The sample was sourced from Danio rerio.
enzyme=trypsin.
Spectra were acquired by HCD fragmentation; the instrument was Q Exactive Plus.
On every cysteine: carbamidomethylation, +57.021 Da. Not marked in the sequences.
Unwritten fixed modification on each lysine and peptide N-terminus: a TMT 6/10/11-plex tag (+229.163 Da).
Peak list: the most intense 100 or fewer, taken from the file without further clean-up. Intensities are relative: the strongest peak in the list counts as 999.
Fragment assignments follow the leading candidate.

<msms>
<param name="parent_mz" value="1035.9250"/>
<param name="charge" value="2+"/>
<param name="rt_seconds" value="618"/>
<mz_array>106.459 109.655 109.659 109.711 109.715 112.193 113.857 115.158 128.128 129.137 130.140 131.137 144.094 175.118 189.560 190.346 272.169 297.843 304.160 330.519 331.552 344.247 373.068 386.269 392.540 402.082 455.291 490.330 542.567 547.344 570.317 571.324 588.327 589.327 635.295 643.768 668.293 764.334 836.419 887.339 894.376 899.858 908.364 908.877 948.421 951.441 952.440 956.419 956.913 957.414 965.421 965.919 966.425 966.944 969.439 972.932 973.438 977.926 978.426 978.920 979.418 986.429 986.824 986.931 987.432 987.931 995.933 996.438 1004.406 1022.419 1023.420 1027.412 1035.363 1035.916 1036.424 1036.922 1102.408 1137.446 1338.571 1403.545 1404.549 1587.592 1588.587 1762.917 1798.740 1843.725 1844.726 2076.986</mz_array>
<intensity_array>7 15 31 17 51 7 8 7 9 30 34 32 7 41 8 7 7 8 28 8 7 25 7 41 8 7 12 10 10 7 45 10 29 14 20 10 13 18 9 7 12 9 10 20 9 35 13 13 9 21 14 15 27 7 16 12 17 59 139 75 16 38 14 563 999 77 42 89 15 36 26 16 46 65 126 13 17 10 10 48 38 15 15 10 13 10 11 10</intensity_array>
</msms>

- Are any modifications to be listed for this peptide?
  Yes. Modification list: phosphorylation on S2.

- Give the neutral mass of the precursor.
  Applying (m/z − 1.00728) × 2 yields 2069.835 Da.

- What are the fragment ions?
  175.118 is y1, 304.160 is y2, 635.295 is y5, 764.334 is y6, 1022.419 is y8, 1137.446 is y9, 1403.545 is y11, 386.269 is b1, 668.293 is b3, 1004.406 is y8-H2O, 1587.592 is y13-H3PO4, 455.291 is b2-H3PO4, 570.317 is b3-H3PO4, 836.419 is b5-H3PO4, 951.441 is b6-H3PO4, 1338.571 is b9-H3PO4, 1798.740 is b13-H3PO4, 986.931 is p-H3PO4²⁺, 1027.412 is p-NH3²⁺, 1035.916 is p²⁺, 128.128 is reporter ion, 129.137 is reporter ion, 130.140 is reporter ion, 131.137 is reporter ion, 571.324 is b3-H3PO4 iso1, 952.440 is b6-H3PO4 iso1, 987.432 is p-H3PO4²⁺ iso1, 987.931 is p-H3PO4²⁺ iso2, 1023.420 is y8 iso1, 1036.424 is p²⁺ iso1, 1036.922 is p²⁺ iso2, 1404.549 is y11 iso1, 1588.587 is y13-H3PO4 iso1

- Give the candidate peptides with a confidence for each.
  RS(ph)DHEDEEETTEER, 99%

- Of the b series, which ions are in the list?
  b1 and b3.

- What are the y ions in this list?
  y1, y2, y5, y6, y8, y9 and y11.